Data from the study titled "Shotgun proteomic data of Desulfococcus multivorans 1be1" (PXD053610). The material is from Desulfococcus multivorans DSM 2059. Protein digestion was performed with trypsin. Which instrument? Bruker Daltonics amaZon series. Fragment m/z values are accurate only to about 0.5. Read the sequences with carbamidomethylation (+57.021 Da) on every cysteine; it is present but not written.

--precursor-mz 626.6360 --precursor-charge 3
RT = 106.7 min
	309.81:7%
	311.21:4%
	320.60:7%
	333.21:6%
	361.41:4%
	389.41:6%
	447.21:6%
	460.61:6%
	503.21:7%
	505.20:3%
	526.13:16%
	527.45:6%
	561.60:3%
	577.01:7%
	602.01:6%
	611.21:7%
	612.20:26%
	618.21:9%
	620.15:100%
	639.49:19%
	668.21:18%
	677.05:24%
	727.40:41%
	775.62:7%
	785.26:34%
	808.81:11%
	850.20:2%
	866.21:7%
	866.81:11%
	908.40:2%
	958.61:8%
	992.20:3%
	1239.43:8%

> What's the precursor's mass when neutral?
1876.886 Da, the result of (m/z minus 1.00728) times 3.

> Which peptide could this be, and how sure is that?
GKEFDVDEDGFITDYK (confident, 99%)

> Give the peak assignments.
620.15 -> b11^2, 727.40 -> b13^2, 785.26 -> b14^2, 612.20 -> b11-NH3^2, 677.05 -> b12^2, 639.49 -> y5, 668.21 -> b12-NH3^2 or b12-H2O^2, 526.13 -> y4, 866.81 -> b15^2, 1239.43 -> b11, 611.21 -> b11-H2O^2, 577.01 -> b5, 460.61 -> b8^2